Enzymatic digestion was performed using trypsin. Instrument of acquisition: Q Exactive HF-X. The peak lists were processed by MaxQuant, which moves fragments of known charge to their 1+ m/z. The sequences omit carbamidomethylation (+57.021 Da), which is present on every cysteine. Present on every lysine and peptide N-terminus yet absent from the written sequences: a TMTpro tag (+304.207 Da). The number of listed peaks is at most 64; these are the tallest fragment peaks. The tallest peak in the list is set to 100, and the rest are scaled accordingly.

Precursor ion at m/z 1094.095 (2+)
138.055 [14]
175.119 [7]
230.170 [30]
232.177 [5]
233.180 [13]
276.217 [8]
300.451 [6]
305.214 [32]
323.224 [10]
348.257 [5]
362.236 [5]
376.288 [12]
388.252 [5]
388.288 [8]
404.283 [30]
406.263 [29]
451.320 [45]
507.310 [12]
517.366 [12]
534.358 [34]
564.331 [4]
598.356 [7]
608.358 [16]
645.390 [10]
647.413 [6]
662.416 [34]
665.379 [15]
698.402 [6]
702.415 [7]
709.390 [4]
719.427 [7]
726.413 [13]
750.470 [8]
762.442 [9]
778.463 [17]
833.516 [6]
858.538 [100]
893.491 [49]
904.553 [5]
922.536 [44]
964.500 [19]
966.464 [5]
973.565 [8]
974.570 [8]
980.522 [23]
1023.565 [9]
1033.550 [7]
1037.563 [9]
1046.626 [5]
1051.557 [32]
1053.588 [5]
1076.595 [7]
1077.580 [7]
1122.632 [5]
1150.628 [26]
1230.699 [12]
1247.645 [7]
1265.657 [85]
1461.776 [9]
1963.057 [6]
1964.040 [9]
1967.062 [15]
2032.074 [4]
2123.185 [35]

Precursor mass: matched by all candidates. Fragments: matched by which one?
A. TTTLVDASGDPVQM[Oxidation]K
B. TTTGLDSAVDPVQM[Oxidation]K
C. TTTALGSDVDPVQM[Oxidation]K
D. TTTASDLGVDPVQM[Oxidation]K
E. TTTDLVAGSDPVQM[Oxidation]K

It is B, TTTGLDSAVDPVQM[Oxidation]K. The number of matched b and y ions is 11 for A, 16 for B, 12 for C, 12 for D and 11 for E.

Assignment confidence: very strong, 99%
Peak labels: 858.538 y5-64 | 1265.657 b10 | 893.491 b6 | 451.320 y1 | 922.536 y5 | 662.416 y3-64 | 534.358 y2-64 | 305.214 cleaved tag | 1051.557 b8 | 406.263 b1 | 1150.628 b9 | 980.522 b7 | 778.463 b5 | 608.358 b3 | 665.379 b4 | 726.413 y3 | 507.310 b2 | 1230.699 y9-64 | 1023.565 a8 | 1037.563 y6 | 1461.776 b12 | 974.570 y6-64 M+1 | 973.565 y6-64 | 750.470 a5 | 1033.550 b8-18 | 1247.645 b10-18 | 598.356 y2 | 1122.632 a9 | 709.390 y3-17